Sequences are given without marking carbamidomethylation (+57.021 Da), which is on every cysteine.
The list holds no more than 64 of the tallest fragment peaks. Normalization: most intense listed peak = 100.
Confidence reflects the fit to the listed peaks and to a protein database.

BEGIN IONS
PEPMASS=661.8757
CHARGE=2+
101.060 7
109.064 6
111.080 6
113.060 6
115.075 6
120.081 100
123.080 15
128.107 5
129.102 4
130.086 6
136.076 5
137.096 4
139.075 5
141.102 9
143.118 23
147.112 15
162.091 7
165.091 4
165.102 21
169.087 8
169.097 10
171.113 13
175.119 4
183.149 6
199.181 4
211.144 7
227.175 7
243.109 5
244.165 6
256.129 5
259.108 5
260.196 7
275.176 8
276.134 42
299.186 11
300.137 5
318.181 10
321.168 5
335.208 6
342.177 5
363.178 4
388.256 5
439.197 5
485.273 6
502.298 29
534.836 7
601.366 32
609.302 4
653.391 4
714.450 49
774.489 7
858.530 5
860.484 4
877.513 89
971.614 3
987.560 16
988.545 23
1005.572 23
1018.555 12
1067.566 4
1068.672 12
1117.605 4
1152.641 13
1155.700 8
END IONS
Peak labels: y1 147.112 | y2 260.196 | y3 388.256 | y4 502.298 | y5 601.366 | y6 714.450 | y7 877.513 | y8 1005.572 | y9 1152.641 | b2 171.113 | b3 318.181 | b5 609.302 | y1-H2O 129.102 | y1-NH3 130.086 | y4-NH3 485.273 | y7-NH3 860.484 | y8-NH3 988.545 | a2 143.118 | NQ internal 243.109 | FQ internal 276.134 | VNQ internal 342.177 | FQY internal 439.197 | imm(F) 120.081 | imm(Y) 136.076
Peptide candidates: {"GLFQYLVNQLK": "99%"}
Mods: none | Calculated mass: 1321.7394 Da | Mass error: -1.9 ppm | Intensity explained: 65% | Cleavages seen: 9 of 10 | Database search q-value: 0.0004 | Neutral mass: 1321.737 Da | Stretches of unproven order: G1-L2

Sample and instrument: Sampled organism(s): Nicotiana benthamiana. Conditions of this sample: material: leaf nuclear fractions and isolated Cajal bodies; extract: fluorescence-activated sorted nuclei and particles, crosslink reversed; method: label-free, Orbitrap Exploris 480, top20 HCD; pooled peak list. Peptides were generated by digestion with trypsin. Fragment m/z values are singly charged equivalents where a charge could be assigned, and as recorded otherwise.